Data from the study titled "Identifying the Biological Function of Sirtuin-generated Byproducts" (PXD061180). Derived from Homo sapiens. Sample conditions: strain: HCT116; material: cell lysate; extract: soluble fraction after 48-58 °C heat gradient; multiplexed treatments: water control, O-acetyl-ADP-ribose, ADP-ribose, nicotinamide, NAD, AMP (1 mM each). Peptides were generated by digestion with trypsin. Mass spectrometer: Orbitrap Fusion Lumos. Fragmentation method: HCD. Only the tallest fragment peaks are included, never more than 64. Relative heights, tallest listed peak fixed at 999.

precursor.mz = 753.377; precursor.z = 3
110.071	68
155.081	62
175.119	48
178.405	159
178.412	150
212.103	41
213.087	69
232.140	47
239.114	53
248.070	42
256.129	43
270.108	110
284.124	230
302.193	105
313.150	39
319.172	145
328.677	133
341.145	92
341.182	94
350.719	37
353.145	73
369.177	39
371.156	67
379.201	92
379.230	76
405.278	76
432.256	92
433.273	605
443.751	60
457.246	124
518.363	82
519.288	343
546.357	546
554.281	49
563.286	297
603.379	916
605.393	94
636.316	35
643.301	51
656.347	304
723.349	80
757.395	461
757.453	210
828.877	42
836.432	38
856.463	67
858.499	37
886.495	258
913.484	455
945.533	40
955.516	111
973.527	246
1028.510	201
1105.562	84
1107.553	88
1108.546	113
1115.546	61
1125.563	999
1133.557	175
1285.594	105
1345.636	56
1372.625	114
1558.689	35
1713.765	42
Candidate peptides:
1. [+304.2071]-QIGPGESC[+57.0215]PDGVTHSISGR [very strong]
Formula: C87[13C]7H153N27[15N]2O33S
Calculated mass: 2257.1082 Da
Share of listed intensity explained: 88%
Backbone bonds with an ion: 18 of 18
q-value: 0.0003
Protein: CUB domain-containing protein 1 (CDCP1, Q9H5V8)
Location: 148-166
Species: Homo sapiens
Observed mass: 2257.109 Da
Fragment matches:
  110.07 H immonium
  155.08 internal GP
  175.12 y1
  212.10 internal GPG
  213.09 internal PD
  232.14 y2
  239.11 internal TH
  248.07 internal SC[+57.0215]
  270.11 internal PDG
  284.12 internal PGE
  319.17 y3
  328.68 y6 2+
  341.15 internal GPGE
  369.18 internal PDGV
  371.16 internal PGES
  379.20 y7 2+
  405.28 a1
  432.26 y4
  433.27 b1
  457.25 y9 2+
  518.36 a2
  519.29 y5
  546.36 b2
  554.28 y11-H2O 2+
  563.29 y11 2+
  603.38 b3
  643.30 y12 2+
  656.35 y6
  757.40 y7
  757.45 b5
  856.46 y8
  858.50 a6
  886.50 b6
  913.48 y9
  945.53 a7
  955.52 b7-H2O
  973.53 b7
  1028.51 y10
  1105.56 a8
  1107.55 y11-H2O
  1108.55 y11-NH3
  1115.55 b8-H2O
  1125.56 y11
  1133.56 b8
  1285.59 y12
  1345.64 b10
  1372.63 y13
  1558.69 y15